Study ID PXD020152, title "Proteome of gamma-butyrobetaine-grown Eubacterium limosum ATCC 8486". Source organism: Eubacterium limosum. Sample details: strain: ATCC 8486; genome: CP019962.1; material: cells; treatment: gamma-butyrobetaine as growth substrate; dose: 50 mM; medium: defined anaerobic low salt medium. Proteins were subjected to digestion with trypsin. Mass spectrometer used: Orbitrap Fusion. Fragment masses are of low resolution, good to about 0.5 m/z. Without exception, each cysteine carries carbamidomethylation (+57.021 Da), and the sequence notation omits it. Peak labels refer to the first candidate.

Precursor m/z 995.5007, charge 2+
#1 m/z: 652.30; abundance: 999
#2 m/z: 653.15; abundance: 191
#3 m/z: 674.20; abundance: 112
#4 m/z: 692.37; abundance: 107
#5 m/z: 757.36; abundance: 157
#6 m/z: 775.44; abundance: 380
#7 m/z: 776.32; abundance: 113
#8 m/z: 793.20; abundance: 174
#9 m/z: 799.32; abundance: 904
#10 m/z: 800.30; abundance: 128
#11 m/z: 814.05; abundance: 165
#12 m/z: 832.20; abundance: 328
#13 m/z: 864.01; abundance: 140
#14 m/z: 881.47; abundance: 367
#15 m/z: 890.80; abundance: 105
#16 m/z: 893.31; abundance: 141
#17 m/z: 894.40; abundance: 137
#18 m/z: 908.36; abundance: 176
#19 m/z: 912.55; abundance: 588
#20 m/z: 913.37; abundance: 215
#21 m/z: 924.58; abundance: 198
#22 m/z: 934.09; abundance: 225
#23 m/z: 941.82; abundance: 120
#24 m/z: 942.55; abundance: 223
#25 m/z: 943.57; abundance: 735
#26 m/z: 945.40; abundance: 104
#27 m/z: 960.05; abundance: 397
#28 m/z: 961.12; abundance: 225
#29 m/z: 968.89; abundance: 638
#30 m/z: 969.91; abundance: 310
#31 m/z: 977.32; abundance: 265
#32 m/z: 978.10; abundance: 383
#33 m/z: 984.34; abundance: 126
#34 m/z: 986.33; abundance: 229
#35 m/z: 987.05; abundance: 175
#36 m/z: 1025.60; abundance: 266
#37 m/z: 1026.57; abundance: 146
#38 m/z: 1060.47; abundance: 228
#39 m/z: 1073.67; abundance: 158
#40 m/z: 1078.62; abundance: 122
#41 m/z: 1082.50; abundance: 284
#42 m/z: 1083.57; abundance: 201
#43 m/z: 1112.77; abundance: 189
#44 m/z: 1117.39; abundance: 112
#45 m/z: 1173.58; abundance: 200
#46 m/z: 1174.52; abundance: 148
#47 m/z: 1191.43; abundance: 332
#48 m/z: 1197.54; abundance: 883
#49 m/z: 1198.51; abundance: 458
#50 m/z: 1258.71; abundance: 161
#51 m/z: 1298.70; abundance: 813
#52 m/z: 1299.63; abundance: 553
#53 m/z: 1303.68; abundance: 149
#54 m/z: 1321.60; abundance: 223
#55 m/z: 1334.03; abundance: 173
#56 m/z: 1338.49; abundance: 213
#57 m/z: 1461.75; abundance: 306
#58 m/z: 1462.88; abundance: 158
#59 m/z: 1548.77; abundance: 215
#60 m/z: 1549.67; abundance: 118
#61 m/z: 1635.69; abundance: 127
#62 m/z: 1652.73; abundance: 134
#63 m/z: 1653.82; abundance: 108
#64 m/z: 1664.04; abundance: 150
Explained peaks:
- 652.30: y5
- 653.15: y5 isotope
- 674.20: b6-H2O
- 692.37: b6
- 793.20: b7
- 799.32: y6
- 800.30: y6 isotope
- 832.20: y14^2
- 881.47: y15^2
- 908.36: b8
- 912.55: y7
- 913.37: y7 isotope
- 986.33: precursor-H2O^2
- 1025.60: y8
- 1026.57: y8 isotope
- 1060.47: b10-H2O
- 1078.62: b10
- 1082.50: y9
- 1083.57: y9 isotope
- 1173.58: b11-H2O
- 1191.43: b11
- 1197.54: y10
- 1198.51: y10 isotope
- 1298.70: y11
- 1299.63: y11 isotope
- 1321.60: b12-NH3
- 1338.49: b12
- 1461.75: y12
- 1462.88: y12 isotope
- 1548.77: y13
- 1549.67: y13 isotope
- 1635.69: b15-NH3
- 1652.73: b15
- 1653.82: b15 isotope
Matches:
1. EVVNSYTN(deam)GLLFSQVYR [98%]
PTMs: deamidation on N8; Precursor error: +1.3 ppm; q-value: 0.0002